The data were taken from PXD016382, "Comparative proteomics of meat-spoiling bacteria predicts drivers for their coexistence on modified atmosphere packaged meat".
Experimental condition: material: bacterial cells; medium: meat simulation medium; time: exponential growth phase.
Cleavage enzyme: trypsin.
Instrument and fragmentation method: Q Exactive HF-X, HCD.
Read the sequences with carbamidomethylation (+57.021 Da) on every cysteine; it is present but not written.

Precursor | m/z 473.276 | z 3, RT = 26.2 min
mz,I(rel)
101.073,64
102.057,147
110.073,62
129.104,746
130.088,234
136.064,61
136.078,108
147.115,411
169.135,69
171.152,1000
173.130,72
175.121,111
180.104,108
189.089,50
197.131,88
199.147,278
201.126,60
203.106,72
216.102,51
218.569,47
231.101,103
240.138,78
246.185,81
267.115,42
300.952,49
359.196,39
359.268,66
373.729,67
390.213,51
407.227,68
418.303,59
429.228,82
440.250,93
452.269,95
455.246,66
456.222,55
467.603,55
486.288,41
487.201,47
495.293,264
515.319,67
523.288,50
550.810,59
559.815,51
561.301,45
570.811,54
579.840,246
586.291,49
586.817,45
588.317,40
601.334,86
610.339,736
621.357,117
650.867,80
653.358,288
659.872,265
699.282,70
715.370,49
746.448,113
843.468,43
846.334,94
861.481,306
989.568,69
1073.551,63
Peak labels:
147.115  y1
246.185  y2
359.268  y3
746.448  y7
373.729  y7²⁺
861.481  y8
989.568  y9
495.293  y9²⁺
559.815  y10²⁺
610.339  y11²⁺
407.227  y11³⁺
659.872  y12²⁺
440.250  y12³⁺
199.147  b2
586.817  b11²⁺
129.104  y1-H2O
130.088  y1-NH3
843.468  y8-H2O
486.288  y9-H2O²⁺
550.810  y10-H2O²⁺
601.334  y11-H2O²⁺
650.867  y12-H2O²⁺
171.152  a2
467.603  precursor-NH3³⁺
173.130  internal VT-CO
201.126  internal VT
203.106  internal TE-CO
231.101  internal TE
359.196  internal TEK
102.057  imm. E
Candidates, best first:
#1 VVTEKN[+0.9840]GSKDLVK 99%
Modified residues: deamidation on N6
Formula: C61H108N16O22
Calculated monoisotopic mass: 1416.7824 Da
Explained intensity: 68%
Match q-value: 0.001
Protein match: Lipoprotein (RAK27_10515, A0AAW9K2Y8)
Protein positions: 107-119
Stretches of unproven order: G7-D10